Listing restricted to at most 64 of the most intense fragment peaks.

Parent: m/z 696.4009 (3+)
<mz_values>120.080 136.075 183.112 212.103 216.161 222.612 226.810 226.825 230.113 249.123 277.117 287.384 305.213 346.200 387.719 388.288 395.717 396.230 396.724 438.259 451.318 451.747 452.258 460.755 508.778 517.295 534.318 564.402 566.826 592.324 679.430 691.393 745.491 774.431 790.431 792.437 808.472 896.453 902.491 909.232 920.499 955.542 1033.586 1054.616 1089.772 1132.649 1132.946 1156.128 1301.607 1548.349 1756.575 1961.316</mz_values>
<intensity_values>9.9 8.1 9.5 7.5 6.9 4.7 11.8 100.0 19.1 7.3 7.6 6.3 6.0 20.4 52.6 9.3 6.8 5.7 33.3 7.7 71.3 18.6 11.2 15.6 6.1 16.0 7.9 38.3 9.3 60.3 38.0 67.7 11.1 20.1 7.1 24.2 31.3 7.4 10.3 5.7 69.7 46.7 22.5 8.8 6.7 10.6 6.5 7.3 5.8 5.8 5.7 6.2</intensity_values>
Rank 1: [TMTpro]-ASEVTQLVFQ[Deamidated]DLK[TMTpro]
Estimated confidence: high
Mods: a TMTpro tag on the N-terminus, deamidation on Q10 and a TMTpro tag on K13; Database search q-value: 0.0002; Organism: Bdellovibrio bacteriovorus; Neutral mass: 2086.181 Da
Labelled peaks: 451.318 is y1, 920.499 is b6, 691.393 is b4, 592.324 is b3, 955.542 is y5, 564.402 is y2, 679.430 is y3, 808.472 is y4, 792.437 is b5, 1033.586 is b7, 774.431 is b5-H2O, 230.113 is int(TQ), 1132.649 is b8, 902.491 is b6-H2O, 120.080 is immonium F, 1054.616 is y6, 277.117 is int(FQ[Deamidated]), 212.103 is int(TQ-H2O), 249.123 is int(FQ[Deamidated]-CO), 305.213 is tag ion, 396.230 is y4-NH3++

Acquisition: The digestion used trypsin. MS instrument: Orbitrap Fusion Lumos.